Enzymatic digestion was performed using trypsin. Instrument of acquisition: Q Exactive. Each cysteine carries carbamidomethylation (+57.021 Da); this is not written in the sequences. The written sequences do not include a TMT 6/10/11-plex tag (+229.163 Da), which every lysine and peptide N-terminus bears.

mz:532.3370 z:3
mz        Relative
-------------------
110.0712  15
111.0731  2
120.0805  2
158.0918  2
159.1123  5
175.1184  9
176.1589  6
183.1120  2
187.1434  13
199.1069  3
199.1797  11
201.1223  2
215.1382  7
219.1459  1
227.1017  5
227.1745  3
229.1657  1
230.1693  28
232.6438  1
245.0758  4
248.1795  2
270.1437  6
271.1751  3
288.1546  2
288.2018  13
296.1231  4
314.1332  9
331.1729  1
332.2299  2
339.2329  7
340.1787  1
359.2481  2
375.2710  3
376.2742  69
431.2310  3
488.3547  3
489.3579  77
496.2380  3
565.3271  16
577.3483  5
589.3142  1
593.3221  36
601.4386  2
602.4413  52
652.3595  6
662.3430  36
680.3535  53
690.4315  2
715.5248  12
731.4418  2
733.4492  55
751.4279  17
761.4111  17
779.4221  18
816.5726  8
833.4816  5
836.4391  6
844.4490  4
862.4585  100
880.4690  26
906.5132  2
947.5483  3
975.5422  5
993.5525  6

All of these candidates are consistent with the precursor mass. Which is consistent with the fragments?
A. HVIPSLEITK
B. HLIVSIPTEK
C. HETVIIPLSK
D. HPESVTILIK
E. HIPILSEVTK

Answer: D
Matched ions (b and y): 1 for A, 1 for B, 1 for C, 11 for D and 1 for E.

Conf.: 99%
Peaks accounted for: 110.0712 H immonium, 111.0731 H immonium isotope, 183.1120 VT-18 internal, 187.1434 TI-28 internal, 199.1069 PE-28 internal, 199.1797 IL-28 internal, 201.1223 VT internal, 215.1382 TI internal, 227.1017 PE internal, 227.1745 IL internal, 230.1693 whole tag, 232.6438 b2^2+, 270.1437 SVT-18 internal, 288.1546 SVT internal, 296.1231 PES-18 internal, 314.1332 PES internal, 339.2329 a1, 359.2481 y1-17, 376.2742 y1, 489.3579 y2, 565.3271 a3, 593.3221 b3, 602.4413 y3, 652.3595 a4, 662.3430 b4-18, 680.3535 b4, 715.5248 y4, 751.4279 a5, 761.4111 b5-18, 779.4221 b5, 816.5726 y5, 862.4585 b6-18, 880.4690 b6, 975.5422 b7-18, 993.5525 b7